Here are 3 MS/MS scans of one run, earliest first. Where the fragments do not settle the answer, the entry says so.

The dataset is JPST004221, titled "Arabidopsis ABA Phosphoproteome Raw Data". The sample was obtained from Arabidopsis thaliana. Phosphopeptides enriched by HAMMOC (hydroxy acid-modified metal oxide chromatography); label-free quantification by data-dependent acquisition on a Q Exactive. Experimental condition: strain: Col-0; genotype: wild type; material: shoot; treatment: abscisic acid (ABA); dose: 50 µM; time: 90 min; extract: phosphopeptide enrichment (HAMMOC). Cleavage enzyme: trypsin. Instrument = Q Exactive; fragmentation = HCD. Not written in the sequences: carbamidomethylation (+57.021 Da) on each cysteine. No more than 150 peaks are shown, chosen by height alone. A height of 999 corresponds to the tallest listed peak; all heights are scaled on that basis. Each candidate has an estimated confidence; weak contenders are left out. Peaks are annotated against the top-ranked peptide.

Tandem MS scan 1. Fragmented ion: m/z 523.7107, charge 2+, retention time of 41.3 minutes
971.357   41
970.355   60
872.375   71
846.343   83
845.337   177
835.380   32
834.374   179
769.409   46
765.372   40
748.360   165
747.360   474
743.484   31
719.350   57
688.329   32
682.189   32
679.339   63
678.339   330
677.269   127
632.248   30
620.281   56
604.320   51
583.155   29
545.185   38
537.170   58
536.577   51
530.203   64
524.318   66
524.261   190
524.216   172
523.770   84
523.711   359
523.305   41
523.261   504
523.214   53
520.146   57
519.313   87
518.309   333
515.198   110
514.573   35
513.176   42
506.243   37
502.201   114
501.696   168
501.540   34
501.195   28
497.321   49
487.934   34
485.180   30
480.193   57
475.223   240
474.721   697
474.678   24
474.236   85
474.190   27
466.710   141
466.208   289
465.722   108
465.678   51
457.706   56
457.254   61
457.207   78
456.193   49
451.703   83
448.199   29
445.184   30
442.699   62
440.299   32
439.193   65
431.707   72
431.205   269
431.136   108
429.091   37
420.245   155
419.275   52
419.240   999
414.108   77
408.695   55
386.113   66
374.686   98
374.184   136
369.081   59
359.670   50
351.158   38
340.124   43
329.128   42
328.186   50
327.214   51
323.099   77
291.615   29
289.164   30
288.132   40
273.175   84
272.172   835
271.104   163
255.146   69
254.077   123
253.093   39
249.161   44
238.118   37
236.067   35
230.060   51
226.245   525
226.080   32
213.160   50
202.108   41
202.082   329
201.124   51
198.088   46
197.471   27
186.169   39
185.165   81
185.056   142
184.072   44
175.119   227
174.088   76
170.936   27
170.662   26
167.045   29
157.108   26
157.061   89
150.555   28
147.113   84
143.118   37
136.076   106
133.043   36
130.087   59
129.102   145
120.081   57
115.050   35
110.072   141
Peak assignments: 419.240 (y3) | 272.172 (y2) | 474.721 (precursor-98^2) | 747.360 (y6-98) | 523.711 (precursor^2) | 518.309 (y4) | 678.339 (y5) | 202.082 (b2) | 431.205 (y7-98^2) | 475.223 (precursor-98^2+i) | 175.119 (y1) | 845.337 (y6) | 524.216 (precursor^2+i) | 748.360 (y6-98+i) | 271.104 (b3-98) | 420.245 (y3+i) | 185.056 (b2-17) | 374.184 (y6-98^2) | 677.269 (b6-98) | 515.198 (precursor-17^2) | 431.136 (b4-98) | 374.686 (y6-98^2+i) | 519.313 (y4+i) | 273.175 (y2+i) | 846.343 (y6+i) | 174.088 (a2) | 431.707 (y7-98^2+i) | 255.146 (y2-17) | 530.203 (b5-98) | 679.339 (y5+i) | 369.081 (b3) | 480.193 (y7^2) | 120.081 (immonium F) | 184.072 (b2-18) | 133.043 (immonium C(cam)) | 157.108 (y1-18)
Rank 1: SNS[Phospho]CVFPR [near certain]
Chemical formula: C40H64N13O16PS | Mass error: +1.5 ppm | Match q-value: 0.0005

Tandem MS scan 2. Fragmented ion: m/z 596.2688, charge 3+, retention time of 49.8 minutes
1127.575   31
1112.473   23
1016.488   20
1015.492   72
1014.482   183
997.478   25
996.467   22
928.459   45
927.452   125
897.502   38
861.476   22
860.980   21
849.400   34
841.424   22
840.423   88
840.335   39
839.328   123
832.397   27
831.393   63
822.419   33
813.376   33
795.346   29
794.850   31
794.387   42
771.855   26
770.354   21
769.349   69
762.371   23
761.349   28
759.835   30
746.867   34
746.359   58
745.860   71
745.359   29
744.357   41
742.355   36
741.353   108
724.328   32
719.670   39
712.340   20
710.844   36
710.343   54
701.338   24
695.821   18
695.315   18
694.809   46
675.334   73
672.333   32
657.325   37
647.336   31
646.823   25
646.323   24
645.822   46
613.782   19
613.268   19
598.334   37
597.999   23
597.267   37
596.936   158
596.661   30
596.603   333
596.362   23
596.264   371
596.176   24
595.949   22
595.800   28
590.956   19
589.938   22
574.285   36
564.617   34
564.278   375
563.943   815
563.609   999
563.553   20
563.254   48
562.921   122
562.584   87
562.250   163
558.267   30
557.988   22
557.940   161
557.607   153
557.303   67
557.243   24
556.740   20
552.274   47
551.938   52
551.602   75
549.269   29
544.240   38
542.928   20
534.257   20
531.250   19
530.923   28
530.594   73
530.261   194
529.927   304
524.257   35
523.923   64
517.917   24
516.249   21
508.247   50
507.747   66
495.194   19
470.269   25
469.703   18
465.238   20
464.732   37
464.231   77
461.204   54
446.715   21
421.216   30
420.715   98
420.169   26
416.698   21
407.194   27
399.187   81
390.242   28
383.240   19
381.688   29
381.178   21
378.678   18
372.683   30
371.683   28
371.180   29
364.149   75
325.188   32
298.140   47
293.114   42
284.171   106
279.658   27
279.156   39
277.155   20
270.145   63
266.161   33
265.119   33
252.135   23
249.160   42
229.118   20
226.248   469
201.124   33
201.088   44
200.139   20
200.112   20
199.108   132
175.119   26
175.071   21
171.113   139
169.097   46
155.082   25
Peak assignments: 563.609 (precursor-98^3) | 563.943 (precursor-98^3+i) | 564.278 (precursor-98^3+2i) | 1014.482 (y10-98) | 562.250 (b5) | 171.113 (a2) | 199.108 (b2) | 927.452 (y9-98) | 839.328 (y7) | 562.921 (y15^3+i) | 741.353 (y7-98) | 284.171 (y2) | 420.715 (y8-98^2) | 840.423 (y8-98) | 562.584 (y15^3) | 399.187 (b4) | 464.231 (y9-98^2) | 364.149 (internal-AEY) | 675.334 (b6) | 1015.492 (y10-98+i) | 745.860 (y14-98^2) | 557.303 (y5) | 507.747 (y10-98^2) | 270.145 (b3) | 831.393 (b8-18) | 746.359 (y14-98^2+i) | 710.343 (y13-98^2) | 461.204 (internal-PAEY) | 508.247 (y10-98^2+i) | 563.254 (y15^3+2i) | 298.140 (internal-PAE) | 645.822 (y12-98^2) | 694.809 (y12^2) | 169.097 (internal-PA) | 928.459 (y9-98+i) | 201.088 (internal-AE) | 293.114 (internal-EY) | 249.160 (internal-YI-28) | 794.387 (y15-98^2) | 744.357 (b7-18) | 840.335 (y7+i) | 279.156 (y5^2) | 544.240 (b5-18) | 657.325 (b6-18) | 464.732 (y9-98^2+i) | 742.355 (y7-98+i) | 574.285 (internal-PAEYI) | 710.844 (y13-98^2+i) | 849.400 (b8) | 564.617 (precursor-98^3+3i) | 201.124 (internal-IS) | 265.119 (internal-EY-28) | 266.161 (y2-18) | 672.333 (y6) | 647.336 (a6) | 794.850 (y14^2) | 1127.575 (y11-98) | 421.216 (y8-98^2+i) | 371.180 (y7-98^2) | 745.359 (b7-18+i) | 795.346 (y14^2+i) | 371.683 (y7-98^2+i) | 279.658 (y5^2+i) | 832.397 (b8-18+i) | 771.855 (b15-98^2) | 420.169 (y7^2) | 646.823 (y12-98^2+2i) | 470.269 (y4) | 646.323 (y12-98^2+i) | 557.243 (y10^2+i) | 252.135 (b3-18) | 762.371 (b7) | 1112.473 (y10) | 841.424 (y8-98+i) | 175.071 (internal-SS) | 381.178 (b4-18) | 1016.488 (y10-98+2i) | 200.112 (b2+i) | 534.257 (a5) | 465.238 (y9-98^2+2i) | 556.740 (y10^2) | 277.155 (internal-YI) | 613.268 (y11^2) | 383.240 (y3) | 695.315 (y12^2+i) | 469.703 (y8^2) | 695.821 (y12^2+2i)
Rank 1: TPAEYISSVS[Phospho]DSSVHK [near certain]
Chemical formula: C73H116N19O31P | Mass error: +1.3 ppm | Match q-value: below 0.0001

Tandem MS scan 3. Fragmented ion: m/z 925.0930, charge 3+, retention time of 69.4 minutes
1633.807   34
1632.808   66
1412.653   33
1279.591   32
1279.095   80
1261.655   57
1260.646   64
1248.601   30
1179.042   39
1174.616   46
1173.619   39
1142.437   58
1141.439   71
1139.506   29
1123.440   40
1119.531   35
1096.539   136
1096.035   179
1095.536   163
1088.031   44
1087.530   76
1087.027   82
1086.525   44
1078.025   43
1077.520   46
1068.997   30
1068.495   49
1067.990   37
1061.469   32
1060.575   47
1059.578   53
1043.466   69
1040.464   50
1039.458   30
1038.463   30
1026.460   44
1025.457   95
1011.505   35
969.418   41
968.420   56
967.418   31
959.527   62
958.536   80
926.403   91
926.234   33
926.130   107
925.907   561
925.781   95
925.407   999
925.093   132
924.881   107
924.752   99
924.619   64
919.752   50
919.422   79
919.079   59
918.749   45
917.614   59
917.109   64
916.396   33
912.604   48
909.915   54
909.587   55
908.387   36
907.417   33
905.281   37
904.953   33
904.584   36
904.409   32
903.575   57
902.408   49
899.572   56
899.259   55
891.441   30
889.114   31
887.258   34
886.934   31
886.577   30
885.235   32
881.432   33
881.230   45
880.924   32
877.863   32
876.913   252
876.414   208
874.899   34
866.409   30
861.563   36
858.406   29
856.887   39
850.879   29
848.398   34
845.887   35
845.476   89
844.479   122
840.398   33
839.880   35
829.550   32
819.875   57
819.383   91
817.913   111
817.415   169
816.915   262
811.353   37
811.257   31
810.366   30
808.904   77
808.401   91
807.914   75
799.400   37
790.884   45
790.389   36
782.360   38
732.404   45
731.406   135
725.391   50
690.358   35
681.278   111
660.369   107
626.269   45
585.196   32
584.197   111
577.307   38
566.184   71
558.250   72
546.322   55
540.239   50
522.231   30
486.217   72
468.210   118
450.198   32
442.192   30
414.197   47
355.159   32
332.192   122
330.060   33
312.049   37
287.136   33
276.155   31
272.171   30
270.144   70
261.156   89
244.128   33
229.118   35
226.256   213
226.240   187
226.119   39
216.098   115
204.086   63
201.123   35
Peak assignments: 816.915 (y16^2) | 1096.035 (y23^2+i) | 817.415 (y16^2+i) | 1095.536 (y23^2) | 1096.539 (y23^2+2i) | 731.406 (y7) | 925.093 (precursor^3) | 844.479 (y8) | 332.192 (y3) | 216.098 (internal-SGA) | 584.197 (b5) | 817.913 (y16^2+2i) | 660.369 (y6) | 808.401 (y16-17^2) | 845.476 (y8+i) | 261.156 (y2) | 1087.027 (y23-17^2) | 958.536 (y9) | 808.904 (y16-17^2+i) | 1087.530 (y23-17^2+i) | 807.914 (y16-18^2) | 486.217 (b5-98) | 566.184 (b5-18) | 1141.439 (b12) | 270.144 (b3-98) | 1043.466 (b12-98) | 1632.808 (y16) | 1260.646 (y12) | 1142.437 (b12+i) | 1261.655 (y12+i) | 546.322 (y5) | 1059.578 (y10) | 1060.575 (y10+i) | 1174.616 (y11+i) | 732.404 (y7+i) | 1088.031 (y23-17^2+2i) | 1086.525 (y23-18^2) | 1123.440 (b12-18) | 226.119 (internal-GAP) | 1173.619 (y11) | 1633.807 (y16+i) | 287.136 (internal-ANT) | 244.128 (y2-17) | 585.196 (b5+i)
Rank 1: TS[Phospho]VSEPSTGSGAPSSTSNTNLANTLANK [toss-up]; else T[Phospho]SVSEPSTGSGAPSSTSNTNLANTLANK [long shot]; else TSVS[Phospho]EPSTGSGAPSSTSNTNLANTLANK [long shot]
Same sequence; the site is what is uncertain.